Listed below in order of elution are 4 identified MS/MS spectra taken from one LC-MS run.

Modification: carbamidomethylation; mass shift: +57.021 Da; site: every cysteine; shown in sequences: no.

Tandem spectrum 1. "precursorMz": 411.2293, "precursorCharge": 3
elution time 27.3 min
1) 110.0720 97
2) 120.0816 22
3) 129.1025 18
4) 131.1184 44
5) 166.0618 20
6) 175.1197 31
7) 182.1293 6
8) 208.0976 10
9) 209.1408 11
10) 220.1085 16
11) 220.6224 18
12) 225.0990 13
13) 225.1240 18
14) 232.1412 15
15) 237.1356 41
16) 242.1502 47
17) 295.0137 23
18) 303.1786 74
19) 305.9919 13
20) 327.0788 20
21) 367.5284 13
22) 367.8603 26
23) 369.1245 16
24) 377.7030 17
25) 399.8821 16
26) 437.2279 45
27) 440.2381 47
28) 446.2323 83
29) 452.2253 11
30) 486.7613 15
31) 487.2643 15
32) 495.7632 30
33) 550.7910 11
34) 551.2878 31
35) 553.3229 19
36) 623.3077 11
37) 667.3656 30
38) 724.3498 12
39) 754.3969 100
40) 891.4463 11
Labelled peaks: 110.0720 = imm(H); 175.1197 = y1; 209.1408 = internal VH-28; 220.6224 = y4(2+); 225.0990 = internal HS; 225.1240 = b2-17; 232.1412 = y2; 237.1356 = internal VH; 242.1502 = b2; 303.1786 = y3; 377.7030 = y7(2+); 437.2279 = y8-18(2+); 440.2381 = y4; 446.2323 = y8(2+); 452.2253 = internal QVHS; 486.7613 = y9-18(2+); 487.2643 = y9-18(2+)+i; 495.7632 = y9(2+); 550.7910 = y10-18(2+); 551.2878 = y10-17(2+); 553.3229 = y5; 667.3656 = y6; 754.3969 = y7
ID: LQVHSNLHAGR
Estimated confidence: high
Calculated monoisotopic mass: 1230.6582 Da
Precursor error: +6.4 ppm
Explained intensity: 73%

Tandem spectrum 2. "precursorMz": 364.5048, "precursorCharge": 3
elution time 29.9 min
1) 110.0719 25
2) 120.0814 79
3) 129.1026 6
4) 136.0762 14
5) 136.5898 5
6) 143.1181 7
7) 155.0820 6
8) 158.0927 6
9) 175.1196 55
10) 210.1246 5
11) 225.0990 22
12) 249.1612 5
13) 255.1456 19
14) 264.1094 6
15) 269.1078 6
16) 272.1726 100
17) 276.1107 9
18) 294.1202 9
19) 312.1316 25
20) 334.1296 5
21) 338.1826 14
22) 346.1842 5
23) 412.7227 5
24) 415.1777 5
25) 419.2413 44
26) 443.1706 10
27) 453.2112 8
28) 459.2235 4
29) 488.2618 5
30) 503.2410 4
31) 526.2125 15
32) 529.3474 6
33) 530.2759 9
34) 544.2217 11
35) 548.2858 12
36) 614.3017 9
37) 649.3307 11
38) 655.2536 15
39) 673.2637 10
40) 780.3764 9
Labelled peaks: 110.0719 = imm(H); 120.0814 = imm(F); 136.5898 = y2(2+); 158.0927 = y1-17; 175.1196 = y1; 210.1246 = y3(2+); 225.0990 = internal SH; 255.1456 = y2-17; 269.1078 = internal HM; 272.1726 = y2; 294.1202 = b3-18; 312.1316 = b3; 415.1777 = a4; 419.2413 = y3; 443.1706 = b4; 459.2235 = y7(2+); 526.2125 = b5-18; 530.2759 = y4-18; 544.2217 = b5; 548.2858 = y4; 649.3307 = y5; 655.2536 = b6-18; 673.2637 = b6; 780.3764 = y6
ID: SSHMTEFPR
Estimated confidence: high
Calculated monoisotopic mass: 1090.4866 Da
Precursor error: +5.5 ppm
Explained intensity: 82%

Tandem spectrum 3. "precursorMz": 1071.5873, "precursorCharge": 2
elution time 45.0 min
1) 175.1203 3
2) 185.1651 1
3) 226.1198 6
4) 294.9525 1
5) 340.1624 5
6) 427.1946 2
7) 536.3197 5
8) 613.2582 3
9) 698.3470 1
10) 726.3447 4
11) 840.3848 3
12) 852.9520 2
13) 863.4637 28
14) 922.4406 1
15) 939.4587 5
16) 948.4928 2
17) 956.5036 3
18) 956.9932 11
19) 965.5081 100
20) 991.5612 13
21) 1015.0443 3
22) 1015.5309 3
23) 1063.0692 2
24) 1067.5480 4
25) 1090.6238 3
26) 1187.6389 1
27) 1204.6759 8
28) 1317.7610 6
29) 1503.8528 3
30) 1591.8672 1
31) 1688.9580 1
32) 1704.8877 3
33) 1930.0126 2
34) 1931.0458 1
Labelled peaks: 175.1203 = y1; 185.1651 = a2; 226.1198 = internal PQ; 340.1624 = internal PQN; 427.1946 = internal PQNS; 536.3197 = y4; 613.2582 = internal PQNSGE; 852.9520 = y15(2+); 863.4637 = y7; 956.5036 = y17-18(2+); 956.9932 = y17-17(2+); 965.5081 = y17(2+); 991.5612 = y8; 1015.0443 = y18(2+); 1063.0692 = precursor-17(2+); 1090.6238 = y9; 1187.6389 = y10-17; 1204.6759 = y10; 1317.7610 = y11; 1704.8877 = y15; 1930.0126 = y17
ID: IVPQNSGEINVKPTEFITR
Estimated confidence: high
Calculated monoisotopic mass: 2141.1481 Da
Precursor error: +5.6 ppm
Explained intensity: 87%

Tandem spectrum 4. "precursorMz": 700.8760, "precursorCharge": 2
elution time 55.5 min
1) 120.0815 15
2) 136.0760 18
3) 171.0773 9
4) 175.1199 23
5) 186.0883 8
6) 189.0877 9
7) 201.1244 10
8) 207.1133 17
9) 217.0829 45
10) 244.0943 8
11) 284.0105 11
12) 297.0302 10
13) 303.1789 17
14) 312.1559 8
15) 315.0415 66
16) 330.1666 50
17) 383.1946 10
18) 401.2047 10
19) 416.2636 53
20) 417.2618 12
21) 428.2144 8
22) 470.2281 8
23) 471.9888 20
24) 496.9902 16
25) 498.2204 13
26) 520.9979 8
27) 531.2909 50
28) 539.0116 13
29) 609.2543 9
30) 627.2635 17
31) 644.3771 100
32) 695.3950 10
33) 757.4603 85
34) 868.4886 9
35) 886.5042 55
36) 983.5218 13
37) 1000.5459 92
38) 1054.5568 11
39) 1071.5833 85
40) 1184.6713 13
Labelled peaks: 175.1199 = y1; 186.0883 = internal AN; 189.0877 = a2; 217.0829 = b2; 244.0943 = internal NE; 303.1789 = y2; 312.1559 = b3-18; 330.1666 = b3; 383.1946 = b4-18; 401.2047 = b4; 416.2636 = y3; 428.2144 = internal IANE; 498.2204 = b5-17; 531.2909 = y4; 627.2635 = b6-17; 644.3771 = y5; 757.4603 = y6; 868.4886 = y7-18; 886.5042 = y7; 983.5218 = y8-17; 1000.5459 = y8; 1054.5568 = y9-17; 1071.5833 = y9; 1184.6713 = y10
ID: TDIANEILDLQR
Estimated confidence: high
Calculated monoisotopic mass: 1399.7307 Da
Precursor error: +4.8 ppm
Explained intensity: 76%

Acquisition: The sample material stems from Homo sapiens. The experiment used HCD for fragmentation.